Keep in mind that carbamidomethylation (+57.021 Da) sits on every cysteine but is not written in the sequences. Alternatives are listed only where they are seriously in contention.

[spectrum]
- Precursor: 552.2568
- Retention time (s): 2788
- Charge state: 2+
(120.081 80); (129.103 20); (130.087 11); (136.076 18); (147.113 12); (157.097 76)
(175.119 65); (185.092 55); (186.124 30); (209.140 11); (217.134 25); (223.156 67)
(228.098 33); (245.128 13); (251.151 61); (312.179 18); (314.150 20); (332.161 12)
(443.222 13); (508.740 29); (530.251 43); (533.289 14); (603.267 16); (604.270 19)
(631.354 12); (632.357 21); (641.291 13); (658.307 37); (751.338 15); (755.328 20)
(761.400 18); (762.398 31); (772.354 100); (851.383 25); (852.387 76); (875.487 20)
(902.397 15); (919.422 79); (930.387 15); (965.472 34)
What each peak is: 120.081 is immonium F, 157.097 is a(2), 175.119 is y(1), 185.092 is b(2), 217.134 is internal PF-CO, 245.128 is internal PF, 312.179 is y(2), 314.150 is b(3)-H2O, 332.161 is b(3), 443.222 is y(3), 508.740 is y(8) 2+, 530.251 is y(4), 658.307 is y(5), 755.328 is y(6)-NH3, 772.354 is y(6), 902.397 is y(7)-NH3, 919.422 is y(7)
Possible identities: {"SPFNQSMHR": "99%"}
Mods: none
Formula: C46H70N16O14S
Calculated monoisotopic mass: 1102.4978 Da
Matched intensity: 54%
Bonds covered: 8 of 8
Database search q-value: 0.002
Protein: SHSP domain-containing protein (101736652, A0A8R1WFA8)
Protein's organism: Bombyx mori
Termini: one end was not made by the enzyme
Residues the ladder does not order: none

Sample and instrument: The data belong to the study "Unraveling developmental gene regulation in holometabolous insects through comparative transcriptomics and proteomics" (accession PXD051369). The sample originates from Bombyx mori. Sample details: material: whole animal; time: egg, freshly laid (white); stage: egg. Protease: trypsin. Tandem mass spectra were obtained on Orbitrap Exploris 480 by means of HCD fragmentation.